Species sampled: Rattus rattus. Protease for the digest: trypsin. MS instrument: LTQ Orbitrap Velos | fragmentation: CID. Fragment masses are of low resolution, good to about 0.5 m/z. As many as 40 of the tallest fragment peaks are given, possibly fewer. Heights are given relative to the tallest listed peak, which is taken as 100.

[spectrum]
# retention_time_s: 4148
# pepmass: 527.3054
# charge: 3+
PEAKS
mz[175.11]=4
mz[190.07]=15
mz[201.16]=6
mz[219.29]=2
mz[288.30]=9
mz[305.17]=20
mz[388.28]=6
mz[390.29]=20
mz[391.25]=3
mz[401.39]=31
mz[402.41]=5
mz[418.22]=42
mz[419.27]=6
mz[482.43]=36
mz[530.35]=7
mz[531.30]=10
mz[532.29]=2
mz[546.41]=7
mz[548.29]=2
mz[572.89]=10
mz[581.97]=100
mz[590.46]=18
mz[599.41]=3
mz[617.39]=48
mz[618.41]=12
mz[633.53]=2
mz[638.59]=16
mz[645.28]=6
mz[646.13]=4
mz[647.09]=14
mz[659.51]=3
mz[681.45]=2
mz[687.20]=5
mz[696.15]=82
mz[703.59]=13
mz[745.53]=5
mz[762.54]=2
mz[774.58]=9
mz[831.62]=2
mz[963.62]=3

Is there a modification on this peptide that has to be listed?
The answer is yes: acetylation on the N-terminus, oxidation on M1 and an iTRAQ 8-plex tag on K5.

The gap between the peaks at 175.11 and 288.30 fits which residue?
The gap equals 113.19 and corresponds to leucine or isoleucine (L/I), which has a residue mass of 113.08.

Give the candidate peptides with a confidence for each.
(ac)-M(ox)DILK(itraq8)SEILR
Est. probability: 99%
Alternatives: none close

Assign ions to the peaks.
ion	m/z
y1	175.11
y2	288.30
y3	401.39
y3^2	201.16
y4	530.35
y5	617.39
y7^2	581.97
y8^2	638.59
y9^2	696.15
b1	190.07
b2	305.17
b3	418.22
b4	531.30
b5	963.62
b5^2	482.43
b7^2	590.46
b8^2	647.09
b9^2	703.59
y5-H2O	599.41
y7-H2O^2	572.89
a3	390.29
y3 iso1	402.41
b3 iso1	419.27
b4 iso1	532.29
y5 iso1	618.41

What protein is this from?
Pre-mRNA-splicing factor 18 (Prpf18, Q9JKB8, Rattus norvegicus), residues 1 to 10; the same sequence is also encoded elsewhere (other genes: 1).

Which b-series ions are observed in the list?
b1, b2, b3, b4, b5, b7, b8 and b9.

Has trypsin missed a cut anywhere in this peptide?
Missed sites: 1, after K5.

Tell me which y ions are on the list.
y1, y2, y3, y4, y5, y7, y8 and y9.